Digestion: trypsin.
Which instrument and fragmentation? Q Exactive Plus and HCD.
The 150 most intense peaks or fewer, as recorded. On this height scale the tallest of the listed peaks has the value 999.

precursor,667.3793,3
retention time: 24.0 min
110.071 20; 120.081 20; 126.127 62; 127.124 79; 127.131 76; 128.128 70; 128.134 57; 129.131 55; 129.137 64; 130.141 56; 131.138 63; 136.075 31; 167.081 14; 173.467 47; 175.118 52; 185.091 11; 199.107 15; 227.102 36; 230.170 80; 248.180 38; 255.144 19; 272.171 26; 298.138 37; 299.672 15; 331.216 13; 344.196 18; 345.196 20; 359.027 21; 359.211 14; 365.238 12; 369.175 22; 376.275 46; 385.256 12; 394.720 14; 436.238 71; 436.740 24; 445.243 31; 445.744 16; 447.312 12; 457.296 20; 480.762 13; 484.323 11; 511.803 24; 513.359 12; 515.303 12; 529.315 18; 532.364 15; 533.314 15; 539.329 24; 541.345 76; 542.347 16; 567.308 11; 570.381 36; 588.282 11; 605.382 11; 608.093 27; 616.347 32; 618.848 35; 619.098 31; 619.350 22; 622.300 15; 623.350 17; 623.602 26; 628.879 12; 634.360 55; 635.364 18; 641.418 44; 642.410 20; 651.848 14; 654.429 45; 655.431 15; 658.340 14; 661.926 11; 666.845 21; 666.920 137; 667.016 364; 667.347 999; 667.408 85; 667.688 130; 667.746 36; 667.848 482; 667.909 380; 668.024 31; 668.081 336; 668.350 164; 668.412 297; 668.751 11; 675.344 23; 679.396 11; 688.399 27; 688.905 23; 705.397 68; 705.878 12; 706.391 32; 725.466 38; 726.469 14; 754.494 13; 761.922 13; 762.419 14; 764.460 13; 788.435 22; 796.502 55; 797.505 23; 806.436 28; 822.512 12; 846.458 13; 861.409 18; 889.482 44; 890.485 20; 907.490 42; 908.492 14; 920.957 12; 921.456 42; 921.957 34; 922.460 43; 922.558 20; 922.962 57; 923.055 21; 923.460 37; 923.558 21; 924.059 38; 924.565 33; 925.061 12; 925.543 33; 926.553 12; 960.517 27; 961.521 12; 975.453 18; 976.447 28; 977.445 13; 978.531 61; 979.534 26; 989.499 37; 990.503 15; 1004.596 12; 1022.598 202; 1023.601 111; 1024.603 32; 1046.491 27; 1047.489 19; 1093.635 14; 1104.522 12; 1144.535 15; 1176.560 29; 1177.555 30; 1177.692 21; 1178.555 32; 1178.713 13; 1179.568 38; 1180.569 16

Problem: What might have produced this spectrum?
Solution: (+229.16)-TTTTATTAPEAALGVLPR
Probability: 99%

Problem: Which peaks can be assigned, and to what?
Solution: y10 1022.60; y10 iso1 1023.60; cleaved tag 230.17; reporter 127.12; reporter 127.13; y5 541.35; reporter 128.13; b5 705.40; reporter 129.14; reporter 131.14; reporter 126.13; b8 978.53; reporter 128.13; reporter 130.14; reporter 129.13; y8 796.50; b4 634.36; y1 175.12; y6 654.43; b7-H2O 889.48; b7 907.49; y7 725.47; int APE 298.14; y9 925.54; b4-H2O 616.35; y10 iso2 1024.60; b6 806.44; b8-H2O 960.52; b8 iso1 979.53; y2 272.17; y10^2+ 511.80; y8 iso1 797.51; int APEA 369.18; b6-H2O 788.44; b7-H2O iso1 890.49; y2-NH3 255.14; b4 iso1 635.36; y5 iso1 542.35; y6 iso1 655.43; b3 533.31; y11 1093.64; y7 iso1 726.47; b7 iso1 908.49; b1 331.22; b8-H2O iso1 961.52; b3-H2O 515.30; y9 iso1 926.55; y3 385.26; y4 484.32

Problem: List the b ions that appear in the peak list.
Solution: b1, b3, b4, b5, b6, b7 and b8.